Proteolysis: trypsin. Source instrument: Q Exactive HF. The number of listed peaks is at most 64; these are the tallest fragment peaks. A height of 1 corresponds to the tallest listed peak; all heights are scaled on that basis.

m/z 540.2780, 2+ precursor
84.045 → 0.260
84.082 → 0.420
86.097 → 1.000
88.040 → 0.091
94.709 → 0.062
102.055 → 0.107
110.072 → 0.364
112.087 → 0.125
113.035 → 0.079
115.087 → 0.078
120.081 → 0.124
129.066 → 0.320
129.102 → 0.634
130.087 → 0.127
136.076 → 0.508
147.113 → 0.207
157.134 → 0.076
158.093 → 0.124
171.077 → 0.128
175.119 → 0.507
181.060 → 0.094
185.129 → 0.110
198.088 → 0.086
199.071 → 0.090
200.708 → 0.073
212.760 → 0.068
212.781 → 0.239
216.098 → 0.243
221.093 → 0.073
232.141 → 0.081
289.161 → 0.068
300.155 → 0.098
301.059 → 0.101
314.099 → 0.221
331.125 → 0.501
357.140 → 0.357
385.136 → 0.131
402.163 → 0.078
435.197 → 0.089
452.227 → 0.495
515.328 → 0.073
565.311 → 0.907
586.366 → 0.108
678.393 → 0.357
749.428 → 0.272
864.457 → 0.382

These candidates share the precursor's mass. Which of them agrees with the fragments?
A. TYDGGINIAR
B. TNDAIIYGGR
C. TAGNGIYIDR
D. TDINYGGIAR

B. The b and y ion matches total 2 for A, 11 for B, 1 for C and 1 for D.

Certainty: firm
Annotated peaks: 86.097 imm L/I | 88.040 imm D | 112.087 imm R-NH3 | 136.076 imm Y | 157.134 internal AI-CO | 158.093 y1-NH3 | 175.119 y1 | 185.129 internal AI | 198.088 b2-H2O | 199.071 b2-NH3 | 216.098 b2 | 221.093 internal YG | 232.141 y2 | 289.161 y3 | 300.155 internal DAI | 314.099 b3-NH3 | 331.125 b3 | 385.136 b4-NH3 | 402.163 b4 | 435.197 y4-NH3 | 452.227 y4 | 565.311 y5 | 678.393 y6 | 749.428 y7 | 864.457 y8